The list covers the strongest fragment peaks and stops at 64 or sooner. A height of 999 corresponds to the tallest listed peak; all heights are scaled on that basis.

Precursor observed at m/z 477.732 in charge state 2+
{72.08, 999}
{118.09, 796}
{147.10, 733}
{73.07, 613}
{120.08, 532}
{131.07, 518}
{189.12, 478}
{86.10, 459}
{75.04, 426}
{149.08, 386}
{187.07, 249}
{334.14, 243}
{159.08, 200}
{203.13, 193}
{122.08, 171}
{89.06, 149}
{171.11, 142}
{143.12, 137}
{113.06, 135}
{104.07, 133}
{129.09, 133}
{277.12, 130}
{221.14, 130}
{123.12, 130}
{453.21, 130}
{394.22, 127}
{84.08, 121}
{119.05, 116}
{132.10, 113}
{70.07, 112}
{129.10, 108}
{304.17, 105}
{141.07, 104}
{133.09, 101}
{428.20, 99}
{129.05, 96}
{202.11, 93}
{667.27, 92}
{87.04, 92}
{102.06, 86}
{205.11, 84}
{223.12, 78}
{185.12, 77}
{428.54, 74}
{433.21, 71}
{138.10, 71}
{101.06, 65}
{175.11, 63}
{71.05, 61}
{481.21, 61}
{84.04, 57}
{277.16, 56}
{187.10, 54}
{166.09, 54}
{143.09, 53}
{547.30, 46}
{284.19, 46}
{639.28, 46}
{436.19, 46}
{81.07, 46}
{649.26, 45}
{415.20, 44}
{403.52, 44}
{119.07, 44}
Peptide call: GEFEGFVAV
Conf.: confident
Other contenders: nothing close
Formula: C45H63N9O14; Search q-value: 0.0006; Protein: Dipeptidyl peptidase 3 (DPP3, Q9NY33); Protein positions: 326-334; Precursor neutral mass: 953.449 Da
Peak annotations:
72.08 V immonium
84.04 E-H2O immonium
102.06 E immonium
118.09 y1+
120.08 F immonium
159.08 a2+
171.11 y2-H2O+
187.07 b2+
189.12 y2+
304.17 int. GFV
334.14 b3+
481.21 int. FEGF
639.28 a6+
649.26 b6-H2O+
667.27 b6+

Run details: Sample organism: Homo sapiens. The sample: strain: HMy2.C1R transfected with HLA-B*40:02; material: B lymphoblastoid cells; extract: HLA class I-bound peptides (W6/32 immunoaffinity, acid elution). Proteolytic digestion was not part of the sample preparation. Spectra were acquired by HCD fragmentation; the instrument was Q Exactive.